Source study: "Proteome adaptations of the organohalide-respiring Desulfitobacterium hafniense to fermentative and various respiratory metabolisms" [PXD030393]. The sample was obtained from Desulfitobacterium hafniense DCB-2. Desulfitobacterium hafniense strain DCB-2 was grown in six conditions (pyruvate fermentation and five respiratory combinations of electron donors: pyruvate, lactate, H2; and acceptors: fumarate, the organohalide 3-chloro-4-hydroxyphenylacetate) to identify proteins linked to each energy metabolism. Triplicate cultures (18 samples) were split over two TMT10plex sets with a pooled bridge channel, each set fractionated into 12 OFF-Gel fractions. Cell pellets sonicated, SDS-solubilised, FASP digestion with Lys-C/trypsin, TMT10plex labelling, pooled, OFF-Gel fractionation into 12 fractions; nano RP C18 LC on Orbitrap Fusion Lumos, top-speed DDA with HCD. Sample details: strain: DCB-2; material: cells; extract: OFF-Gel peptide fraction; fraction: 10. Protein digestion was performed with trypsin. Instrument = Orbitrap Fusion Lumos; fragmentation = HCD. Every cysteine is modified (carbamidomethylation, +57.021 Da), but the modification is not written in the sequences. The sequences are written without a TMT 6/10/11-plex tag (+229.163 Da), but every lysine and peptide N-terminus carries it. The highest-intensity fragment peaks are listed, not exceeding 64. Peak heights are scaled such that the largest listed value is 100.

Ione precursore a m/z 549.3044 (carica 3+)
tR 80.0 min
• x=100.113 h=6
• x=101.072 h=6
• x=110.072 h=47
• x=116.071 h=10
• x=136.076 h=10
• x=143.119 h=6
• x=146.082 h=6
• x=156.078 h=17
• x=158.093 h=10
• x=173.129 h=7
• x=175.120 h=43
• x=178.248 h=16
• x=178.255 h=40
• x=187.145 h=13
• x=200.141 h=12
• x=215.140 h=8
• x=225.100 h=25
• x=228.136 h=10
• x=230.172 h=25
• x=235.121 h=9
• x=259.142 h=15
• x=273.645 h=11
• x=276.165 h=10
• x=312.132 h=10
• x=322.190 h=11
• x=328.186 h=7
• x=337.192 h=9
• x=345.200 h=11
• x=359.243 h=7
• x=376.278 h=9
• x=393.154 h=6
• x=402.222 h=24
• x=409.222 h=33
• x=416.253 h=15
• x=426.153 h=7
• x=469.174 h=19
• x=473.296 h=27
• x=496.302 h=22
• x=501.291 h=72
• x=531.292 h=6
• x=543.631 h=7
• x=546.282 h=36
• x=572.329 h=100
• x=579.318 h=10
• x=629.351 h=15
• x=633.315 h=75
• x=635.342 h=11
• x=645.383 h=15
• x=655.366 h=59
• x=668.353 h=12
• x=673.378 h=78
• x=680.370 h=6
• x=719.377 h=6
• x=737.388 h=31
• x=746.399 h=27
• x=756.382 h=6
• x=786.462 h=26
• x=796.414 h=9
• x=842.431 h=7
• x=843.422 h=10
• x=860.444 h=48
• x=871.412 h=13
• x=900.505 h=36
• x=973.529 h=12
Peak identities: 110.07 [imm H] | 158.09 [y1-NH3+] | 175.12 [y1+] | 187.15 [internal-TL-CO] | 200.14 [internal-LN-CO] | 215.14 [internal-TL] | 225.10 [internal-SH] | 228.14 [internal-LN] | 230.17 [whole tag] | 273.65 [y4++] | 312.13 [internal-SHS] | 322.19 [y2+] | 345.20 [b1+] | 402.22 [b2+] | 409.22 [y3+] | 473.30 [a3+] | 501.29 [b3+] | 543.63 [parent-NH3+++] | 546.28 [y4+] | 572.33 [b4+] | 633.32 [y5+] | 645.38 [a5+] | 655.37 [b5-H2O+] | 673.38 [b5+] | 746.40 [y6+] | 786.46 [b6+] | 842.43 [y7-H2O+] | 843.42 [y7-NH3+] | 860.44 [y7+] | 900.51 [b7+] | 973.53 [y8+]
Best match: DGVATLNLSHSFR, probability 99%
Chemical formula: C69[13C]4H117N20[15N]O22
Calculated mass: 1644.8787 Da
Error: +7.7 ppm
Explained intensity: 71%
Bond coverage: 12 of 12
Source protein: Spore germination protein-like protein (Dhaf_4218, B8FTY3)
Position in protein: 122-134
Protein's organism: Desulfitobacterium hafniense
Neutral mass: 1644.891 Da
Order not shown by the fragments: none